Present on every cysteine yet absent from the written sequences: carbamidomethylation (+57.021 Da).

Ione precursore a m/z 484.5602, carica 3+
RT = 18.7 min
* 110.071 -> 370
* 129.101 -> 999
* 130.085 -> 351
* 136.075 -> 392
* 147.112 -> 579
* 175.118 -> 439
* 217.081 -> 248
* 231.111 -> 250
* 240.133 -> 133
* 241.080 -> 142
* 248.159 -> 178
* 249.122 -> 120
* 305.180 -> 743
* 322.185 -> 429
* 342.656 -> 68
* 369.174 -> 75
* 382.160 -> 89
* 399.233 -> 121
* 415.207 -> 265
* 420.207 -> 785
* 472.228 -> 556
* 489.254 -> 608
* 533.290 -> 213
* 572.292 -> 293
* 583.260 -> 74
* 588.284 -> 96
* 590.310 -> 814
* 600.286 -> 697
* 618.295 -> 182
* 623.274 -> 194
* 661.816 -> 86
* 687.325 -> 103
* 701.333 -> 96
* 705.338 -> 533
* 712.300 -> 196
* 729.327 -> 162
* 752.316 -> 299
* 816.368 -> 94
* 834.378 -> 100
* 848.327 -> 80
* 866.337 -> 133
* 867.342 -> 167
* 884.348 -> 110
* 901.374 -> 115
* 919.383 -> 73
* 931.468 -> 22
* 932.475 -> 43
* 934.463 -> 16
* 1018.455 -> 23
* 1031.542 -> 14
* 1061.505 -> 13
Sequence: EFRGQEN[+0.9840]GLDGTK, very strong
Mods: deamidation on N7; Elemental formula: C60H94N18O24; Monoisotopic mass: 1450.6688 Da; Error: -6.9 ppm; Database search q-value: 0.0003; Taxon: Homo sapiens; Measured neutral mass: 1450.659 Da; Residues the ladder does not order: R3-Q5
Assignments:
- y1-H2O, 129.101
- y1-NH3, 130.085
- y1, 147.112
- y2, 248.159
- a2, 249.122
- y3, 305.180
- b3-H2O, 415.207
- y4, 420.207
- b4-H2O, 472.228
- FRGQ internal, 489.254
- y5, 533.290
- y11++, 588.284
- y6, 590.310
- b5-H2O, 600.286
- b5, 618.295
- y12++, 661.816
- y7-H2O, 687.325
- y7, 705.338
- b6-H2O, 729.327
- y8-H2O, 816.368
- y8, 834.378
- b8-H2O, 901.374
- b8, 919.383

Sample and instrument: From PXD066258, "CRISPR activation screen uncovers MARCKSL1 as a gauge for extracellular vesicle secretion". The material is from Homo sapiens. The proteins had been digested by trypsin. Tandem mass spectra were obtained by HCD.